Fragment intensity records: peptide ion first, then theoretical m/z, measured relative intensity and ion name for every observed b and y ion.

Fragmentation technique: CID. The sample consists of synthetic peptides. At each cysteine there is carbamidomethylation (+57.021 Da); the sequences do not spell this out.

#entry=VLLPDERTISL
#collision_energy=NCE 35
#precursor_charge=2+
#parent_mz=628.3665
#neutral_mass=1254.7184
| m/z | I | annotation |
| :--- | :--- | :--- |
| 213.160 | 16 | b2 |
| 219.134 | 3 | y2 |
| 326.244 | 17 | b3 |
| 462.761 | 1 | b8(2+) |
| 465.748 | 100 | y8(2+) |
| 519.303 | 2 | b9(2+) |
| 522.290 | 75 | y9(2+) |
| 538.324 | 2 | b5 |
| 562.819 | 26 | b10(2+) |
| 578.832 | 3 | y10(2+) |
| 589.367 | 3 | y5 |
| 667.366 | 1 | b6 |
| 718.409 | 4 | y6 |
| 833.436 | 3 | y7 |
| 924.515 | 1 | b8 |
| 930.489 | 81 | y8 |
| 1037.599 | 7 | b9 |
| 1043.573 | 7 | y9 |

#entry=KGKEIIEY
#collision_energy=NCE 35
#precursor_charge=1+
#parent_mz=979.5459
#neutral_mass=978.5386
| m/z | I | annotation |
| :--- | :--- | :--- |
| 311.124 | 2 | y2 |
| 424.208 | 3 | y3 |
| 443.261 | 9 | b4 |
| 537.292 | 4 | y4 |
| 556.345 | 34 | b5 |
| 669.429 | 71 | b6 |
| 794.429 | 2 | y6 |
| 798.472 | 100 | b7 |

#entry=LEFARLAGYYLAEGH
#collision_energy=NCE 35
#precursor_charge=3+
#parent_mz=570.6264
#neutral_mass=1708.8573
| m/z | I | annotation |
| :--- | :--- | :--- |
| 213.098 | 2 | y2 |
| 243.134 | 8 | b2 |
| 263.635 | 2 | y5(2+) |
| 342.141 | 4 | y3 |
| 345.166 | 4 | y6(2+) |
| 401.235 | 6 | b7(2+) |
| 413.178 | 21 | y4 |
| 426.698 | 2 | y7(2+) |
| 429.745 | 1 | b8(2+) |
| 455.209 | 3 | y8(2+) |
| 511.277 | 8 | b9(2+) |
| 526.262 | 17 | y5 |
| 592.809 | 17 | b10(2+) |
| 617.341 | 1 | b5 |
| 625.320 | 2 | y11(2+) |
| 649.351 | 17 | b11(2+) |
| 660.838 | 8 | y12(2+) |
| 684.869 | 6 | b12(2+) |
| 689.325 | 12 | y6 |
| 734.373 | 100 | y13(2+) |
| 749.390 | 2 | b13(2+) |
| 798.894 | 8 | y14(2+) |
| 801.462 | 3 | b7 |
| 852.389 | 1 | y7 |
| 858.483 | 2 | b8 |
| 909.410 | 6 | y8 |
| 1021.547 | 5 | b9 |
| 1184.610 | 2 | b10 |

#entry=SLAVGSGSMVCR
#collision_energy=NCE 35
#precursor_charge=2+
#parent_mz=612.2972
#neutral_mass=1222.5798
| m/z | I | annotation |
| :--- | :--- | :--- |
| 201.123 | 10 | b2 |
| 272.160 | 26 | b3 |
| 335.150 | 12 | y2 |
| 371.229 | 24 | b4 |
| 428.250 | 7 | b5 |
| 434.218 | 14 | y3 |
| 476.721 | 12 | y9(2+) |
| 512.239 | 36 | y10(2+) |
| 515.282 | 7 | b6 |
| 565.258 | 10 | y4 |
| 568.781 | 5 | y11(2+) |
| 572.304 | 7 | b7 |
| 652.291 | 12 | y5 |
| 659.336 | 5 | b8 |
| 709.312 | 24 | y6 |
| 790.376 | 5 | b9 |
| 796.344 | 26 | y7 |
| 853.365 | 100 | y8 |
| 889.445 | 7 | b10 |
| 952.434 | 21 | y9 |
| 1023.471 | 10 | y10 |
| 1049.475 | 5 | b11 |

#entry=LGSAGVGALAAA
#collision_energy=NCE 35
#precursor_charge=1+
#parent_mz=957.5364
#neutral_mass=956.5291
| m/z | I | annotation |
| :--- | :--- | :--- |
| 473.272 | 3 | y6 |
| 485.272 | 3 | b6 |
| 542.293 | 1 | b7 |
| 572.340 | 2 | y7 |
| 613.330 | 9 | b8 |
| 629.362 | 7 | y8 |
| 700.399 | 3 | y9 |
| 726.414 | 28 | b9 |
| 787.431 | 6 | y10 |
| 797.452 | 63 | b10 |
| 844.452 | 2 | y11 |
| 868.489 | 100 | b11 |

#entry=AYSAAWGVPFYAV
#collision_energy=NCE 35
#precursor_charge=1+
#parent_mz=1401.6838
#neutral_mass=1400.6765
| m/z | I | annotation |
| :--- | :--- | :--- |
| 393.177 | 1 | b4 |
| 596.308 | 72 | y5 |
| 650.293 | 4 | b6 |
| 695.376 | 5 | y6 |
| 707.315 | 3 | b7 |
| 752.398 | 12 | y7 |
| 806.383 | 100 | b8 |
| 903.436 | 4 | b9 |
| 938.477 | 19 | y8 |
| 1009.514 | 9 | y9 |
| 1050.504 | 11 | b10 |
| 1167.583 | 10 | y11 |
| 1213.568 | 61 | b11 |
| 1284.605 | 61 | b12 |

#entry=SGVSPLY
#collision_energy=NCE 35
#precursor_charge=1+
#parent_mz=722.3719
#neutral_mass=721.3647
| m/z | I | annotation |
| :--- | :--- | :--- |
| 295.165 | 5 | y2 |
| 331.161 | 2 | b4 |
| 392.218 | 100 | y3 |
| 428.214 | 4 | b5 |
| 479.250 | 32 | y4 |
| 541.298 | 48 | b6 |
| 578.318 | 2 | y5 |

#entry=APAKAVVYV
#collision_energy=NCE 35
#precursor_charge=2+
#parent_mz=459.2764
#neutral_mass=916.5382
| m/z | I | annotation |
| :--- | :--- | :--- |
| 169.097 | 3 | b2 |
| 240.134 | 2 | b3 |
| 269.671 | 2 | b6(2+) |
| 281.150 | 70 | y2 |
| 368.229 | 4 | b4 |
| 380.218 | 9 | y3 |
| 400.737 | 81 | b8(2+) |
| 423.758 | 40 | y8(2+) |
| 439.266 | 2 | b5 |
| 538.335 | 18 | b6 |
| 550.324 | 1 | y5 |
| 637.403 | 100 | b7 |
| 678.419 | 2 | y6 |
| 749.456 | 13 | y7 |
| 800.466 | 66 | b8 |

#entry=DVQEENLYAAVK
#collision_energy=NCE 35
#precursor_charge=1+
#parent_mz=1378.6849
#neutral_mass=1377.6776
| m/z | I | annotation |
| :--- | :--- | :--- |
| 388.255 | 4 | y4 |
| 472.204 | 7 | b4 |
| 551.319 | 47 | y5 |
| 601.246 | 13 | b5 |
| 664.403 | 22 | y6 |
| 715.289 | 21 | b6 |
| 778.446 | 46 | y7 |
| 828.373 | 93 | b7 |
| 907.488 | 37 | y8 |
| 991.437 | 56 | b8 |
| 1036.531 | 17 | y9 |
| 1062.474 | 66 | b9 |
| 1133.511 | 100 | b10 |
| 1164.589 | 15 | y10 |
| 1232.579 | 53 | b11 |
| 1263.658 | 92 | y11 |

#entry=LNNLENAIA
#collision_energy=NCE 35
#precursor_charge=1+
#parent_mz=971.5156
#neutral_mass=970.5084
| m/z | I | annotation |
| :--- | :--- | :--- |
| 342.177 | 2 | b3 |
| 455.261 | 2 | b4 |
| 584.304 | 8 | b5 |
| 698.347 | 5 | b6 |
| 769.384 | 34 | b7 |
| 882.468 | 100 | b8 |